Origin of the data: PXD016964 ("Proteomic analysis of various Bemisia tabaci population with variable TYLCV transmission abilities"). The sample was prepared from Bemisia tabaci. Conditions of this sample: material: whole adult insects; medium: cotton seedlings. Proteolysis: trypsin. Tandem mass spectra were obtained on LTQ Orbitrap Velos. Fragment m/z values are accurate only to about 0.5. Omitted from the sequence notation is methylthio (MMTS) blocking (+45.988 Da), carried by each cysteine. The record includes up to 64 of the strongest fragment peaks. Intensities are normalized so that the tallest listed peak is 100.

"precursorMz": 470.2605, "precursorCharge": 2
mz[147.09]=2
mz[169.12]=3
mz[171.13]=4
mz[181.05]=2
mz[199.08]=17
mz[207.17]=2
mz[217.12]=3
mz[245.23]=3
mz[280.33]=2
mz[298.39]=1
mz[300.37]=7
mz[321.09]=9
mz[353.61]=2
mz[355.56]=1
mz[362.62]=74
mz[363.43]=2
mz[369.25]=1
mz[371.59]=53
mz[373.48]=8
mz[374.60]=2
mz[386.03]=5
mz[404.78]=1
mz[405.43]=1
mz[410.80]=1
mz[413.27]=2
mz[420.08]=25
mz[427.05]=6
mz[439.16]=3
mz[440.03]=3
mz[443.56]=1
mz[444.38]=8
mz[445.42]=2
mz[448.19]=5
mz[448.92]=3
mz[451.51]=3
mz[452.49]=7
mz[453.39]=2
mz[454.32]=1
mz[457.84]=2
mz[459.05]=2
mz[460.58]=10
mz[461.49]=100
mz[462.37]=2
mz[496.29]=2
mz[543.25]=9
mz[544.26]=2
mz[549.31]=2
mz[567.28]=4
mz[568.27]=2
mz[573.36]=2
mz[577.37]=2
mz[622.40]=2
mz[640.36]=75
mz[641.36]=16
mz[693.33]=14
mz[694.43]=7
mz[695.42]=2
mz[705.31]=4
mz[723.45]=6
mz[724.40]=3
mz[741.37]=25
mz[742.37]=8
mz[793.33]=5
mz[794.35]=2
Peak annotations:
171.13,a2
199.08,b2
321.09,y6^2+
371.59,y7^2+
420.08,y8^2+
444.38,y4
445.42,y4 isotope
461.49,parent-H2O^2+
496.29,b5
543.25,y5
544.26,y5 isotope
549.31,b6-H2O
567.28,b6
568.27,b6 isotope
622.40,y6-H2O
640.36,y6
641.36,y6 isotope
723.45,y7-H2O
741.37,y7
742.37,y7 isotope
793.33,b8
794.35,b8 isotope
Assignment: TPTPVAPEK
Probability: 0.99
Mods: none; Calculated monoisotopic mass: 938.5073 Da; Explained intensity: 65%; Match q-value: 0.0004; Source protein: Ras-related protein Rab-32 (BEMITA_LOCUS815, A0A9P0EVQ8); Location: 199-207; Precursor neutral mass: 938.506 Da